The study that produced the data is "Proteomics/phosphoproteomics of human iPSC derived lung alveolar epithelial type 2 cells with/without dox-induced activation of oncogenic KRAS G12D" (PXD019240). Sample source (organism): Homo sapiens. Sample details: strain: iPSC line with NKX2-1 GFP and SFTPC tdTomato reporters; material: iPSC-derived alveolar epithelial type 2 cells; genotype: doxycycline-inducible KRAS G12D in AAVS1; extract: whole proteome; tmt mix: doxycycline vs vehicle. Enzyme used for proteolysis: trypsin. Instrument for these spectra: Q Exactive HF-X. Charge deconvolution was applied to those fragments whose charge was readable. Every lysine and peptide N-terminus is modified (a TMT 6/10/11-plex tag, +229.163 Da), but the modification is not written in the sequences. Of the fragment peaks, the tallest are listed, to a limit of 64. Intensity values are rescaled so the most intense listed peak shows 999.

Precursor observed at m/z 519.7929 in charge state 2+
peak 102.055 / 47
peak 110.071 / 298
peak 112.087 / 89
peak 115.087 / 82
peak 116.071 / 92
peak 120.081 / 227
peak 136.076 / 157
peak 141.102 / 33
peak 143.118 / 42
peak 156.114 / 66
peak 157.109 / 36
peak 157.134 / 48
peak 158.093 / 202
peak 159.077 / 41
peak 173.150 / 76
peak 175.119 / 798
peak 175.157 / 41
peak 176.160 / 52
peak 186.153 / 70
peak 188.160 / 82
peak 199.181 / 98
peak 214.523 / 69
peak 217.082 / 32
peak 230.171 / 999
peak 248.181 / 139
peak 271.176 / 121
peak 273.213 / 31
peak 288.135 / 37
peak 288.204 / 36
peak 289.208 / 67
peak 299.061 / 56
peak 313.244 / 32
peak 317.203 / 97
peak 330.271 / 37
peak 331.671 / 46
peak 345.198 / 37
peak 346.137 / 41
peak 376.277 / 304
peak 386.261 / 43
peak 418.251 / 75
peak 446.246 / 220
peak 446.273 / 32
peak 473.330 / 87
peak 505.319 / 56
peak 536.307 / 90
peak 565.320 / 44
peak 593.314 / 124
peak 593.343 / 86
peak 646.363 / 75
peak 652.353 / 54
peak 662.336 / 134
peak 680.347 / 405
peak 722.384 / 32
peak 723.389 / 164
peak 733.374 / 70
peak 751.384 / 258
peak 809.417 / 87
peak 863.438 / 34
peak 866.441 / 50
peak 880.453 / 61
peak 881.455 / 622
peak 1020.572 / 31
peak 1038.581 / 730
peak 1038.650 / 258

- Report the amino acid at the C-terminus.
  That is arginine (R).

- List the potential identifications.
  SEFSALR 98%

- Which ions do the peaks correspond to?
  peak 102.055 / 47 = imm(E)
peak 110.071 / 298 = unassigned
peak 112.087 / 89 = imm(R-NH3)
peak 115.087 / 82 = unassigned
peak 116.071 / 92 = unassigned
peak 120.081 / 227 = imm(F)
peak 136.076 / 157 = unassigned
peak 141.102 / 33 = unassigned
peak 143.118 / 42 = unassigned
peak 156.114 / 66 = unassigned
peak 157.109 / 36 = y1-H2O
peak 157.134 / 48 = unassigned
peak 158.093 / 202 = y1-NH3
peak 159.077 / 41 = unassigned
peak 173.150 / 76 = unassigned
peak 175.119 / 798 = y1
peak 175.157 / 41 = unassigned
peak 176.160 / 52 = unassigned
peak 186.153 / 70 = unassigned
peak 188.160 / 82 = unassigned
peak 199.181 / 98 = unassigned
peak 214.523 / 69 = unassigned
peak 217.082 / 32 = unassigned
peak 230.171 / 999 = intact tag
peak 248.181 / 139 = unassigned
peak 271.176 / 121 = y2-NH3
peak 273.213 / 31 = unassigned
peak 288.135 / 37 = unassigned
peak 288.204 / 36 = y2
peak 289.208 / 67 = a1
peak 299.061 / 56 = unassigned
peak 313.244 / 32 = unassigned
peak 317.203 / 97 = b1
peak 330.271 / 37 = unassigned
peak 331.671 / 46 = unassigned
peak 345.198 / 37 = unassigned
peak 346.137 / 41 = unassigned
peak 376.277 / 304 = unassigned
peak 386.261 / 43 = unassigned
peak 418.251 / 75 = a2
peak 446.246 / 220 = b2
peak 446.273 / 32 = y4
peak 473.330 / 87 = unassigned
peak 505.319 / 56 = unassigned
peak 536.307 / 90 = unassigned
peak 565.320 / 44 = a3
peak 593.314 / 124 = b3
peak 593.343 / 86 = y5
peak 646.363 / 75 = unassigned
peak 652.353 / 54 = a4
peak 662.336 / 134 = b4-H2O
peak 680.347 / 405 = b4
peak 722.384 / 32 = y6
peak 723.389 / 164 = a5
peak 733.374 / 70 = b5-H2O
peak 751.384 / 258 = b5
peak 809.417 / 87 = unassigned
peak 863.438 / 34 = unassigned
peak 866.441 / 50 = unassigned
peak 880.453 / 61 = unassigned
peak 881.455 / 622 = unassigned
peak 1020.572 / 31 = unassigned
peak 1038.581 / 730 = precursor
peak 1038.650 / 258 = unassigned

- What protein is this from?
  Mitochondrial calcium uniporter regulator 1 (MCUR1, Q96AQ8), residues 237 to 243.

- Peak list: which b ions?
  b1, b2, b3, b4 and b5.

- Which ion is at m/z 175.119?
  mz=175.119; ion=y1; description=the last residue (R), charge 1+